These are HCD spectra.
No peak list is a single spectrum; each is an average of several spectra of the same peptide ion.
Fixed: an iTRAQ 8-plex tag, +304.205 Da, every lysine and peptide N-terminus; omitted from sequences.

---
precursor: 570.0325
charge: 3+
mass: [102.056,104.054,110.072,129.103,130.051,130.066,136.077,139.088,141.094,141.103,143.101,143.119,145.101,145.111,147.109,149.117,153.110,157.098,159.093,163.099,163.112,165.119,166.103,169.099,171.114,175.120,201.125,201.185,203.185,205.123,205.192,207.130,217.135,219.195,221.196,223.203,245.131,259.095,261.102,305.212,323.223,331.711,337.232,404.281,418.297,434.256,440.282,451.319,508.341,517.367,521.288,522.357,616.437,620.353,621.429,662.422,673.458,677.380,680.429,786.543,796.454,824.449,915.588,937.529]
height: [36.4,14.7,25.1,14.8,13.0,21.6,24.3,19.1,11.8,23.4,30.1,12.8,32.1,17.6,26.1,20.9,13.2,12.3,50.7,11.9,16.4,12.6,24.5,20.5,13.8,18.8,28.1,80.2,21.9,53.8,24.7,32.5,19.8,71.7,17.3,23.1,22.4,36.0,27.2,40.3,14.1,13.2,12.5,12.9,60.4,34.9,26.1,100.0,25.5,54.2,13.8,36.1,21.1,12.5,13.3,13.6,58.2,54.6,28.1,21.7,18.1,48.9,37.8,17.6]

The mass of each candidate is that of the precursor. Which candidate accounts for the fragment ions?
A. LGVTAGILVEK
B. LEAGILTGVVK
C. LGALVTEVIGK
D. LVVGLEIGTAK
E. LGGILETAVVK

It's D: LVVGLEIGTAK.

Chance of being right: 99%
Peak annotations: 102.056 = imm(E) | 305.212 = whole tag | 331.711 = y4-H2O 2+ | 418.297 = b1 | 451.319 = y1 | 517.367 = b2 | 522.357 = y2 | 616.437 = b3 | 662.422 = y4-H2O | 673.458 = b4 | 680.429 = y4 | 786.543 = b5 | 915.588 = b6